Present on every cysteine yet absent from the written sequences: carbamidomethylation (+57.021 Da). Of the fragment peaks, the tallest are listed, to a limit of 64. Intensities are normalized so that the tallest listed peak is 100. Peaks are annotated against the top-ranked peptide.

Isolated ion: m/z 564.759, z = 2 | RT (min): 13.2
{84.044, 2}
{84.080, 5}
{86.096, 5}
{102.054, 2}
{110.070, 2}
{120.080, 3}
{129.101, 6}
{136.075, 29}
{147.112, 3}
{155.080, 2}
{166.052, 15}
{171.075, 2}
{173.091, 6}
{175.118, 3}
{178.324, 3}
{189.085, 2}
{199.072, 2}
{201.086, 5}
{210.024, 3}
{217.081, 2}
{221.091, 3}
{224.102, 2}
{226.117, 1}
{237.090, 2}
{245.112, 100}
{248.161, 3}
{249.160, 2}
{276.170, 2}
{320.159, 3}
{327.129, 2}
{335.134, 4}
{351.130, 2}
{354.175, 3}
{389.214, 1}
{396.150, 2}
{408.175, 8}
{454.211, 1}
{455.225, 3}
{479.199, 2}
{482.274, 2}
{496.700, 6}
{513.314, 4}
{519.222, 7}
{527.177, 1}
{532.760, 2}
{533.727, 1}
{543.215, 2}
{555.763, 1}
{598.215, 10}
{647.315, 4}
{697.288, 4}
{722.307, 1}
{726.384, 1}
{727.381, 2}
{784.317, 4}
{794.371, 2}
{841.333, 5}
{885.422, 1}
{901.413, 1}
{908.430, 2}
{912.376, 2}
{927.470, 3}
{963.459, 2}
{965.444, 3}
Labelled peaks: 136.075 [immonium Y]; 166.052 [y1]; 519.222 [y6]; 173.091 [y2-CH4SO]; 84.080 [immonium K-NH3]; 335.134 [b3]; 647.315 [y7]; 965.444 [y10]; 354.175 [b6²⁺]; 455.225 [y6-CH4SO]; 120.080 [immonium F]; 221.091 [b2]; 102.054 [y1-CH4SO]; 351.130 [y4]; 532.760 [parent-CH4SO²⁺]; 237.090 [y2]; 794.371 [y8]; 908.430 [y9]; 963.459 [b10]; 555.763 [parent-H2O²⁺]; 226.117 [internal-PAG]
Best hit: YGNFKPAGGAM[Oxidation] 0.99
Mods: oxidation on M11
Explained intensity: 31%
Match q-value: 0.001
Neutral mass: 1127.503 Da
Peptide ends: one end was not made by the enzyme
Order not shown by the fragments: none

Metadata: The sample was taken from Methanococcus maripaludis. The study identifies proteins that interact with the nickel metallochaperones HypA and HypB in the methanogen Methanococcus maripaludis. Strep-tagged HypA or HypB was overexpressed in M. maripaludis and affinity purified, and co-purifying proteins were identified by LC-MS/MS. Recorded for this sample: material: Strep-Tactin affinity-purified protein complexes. The enzyme used for digestion was trypsin. The instrument used was Orbitrap Fusion Lumos.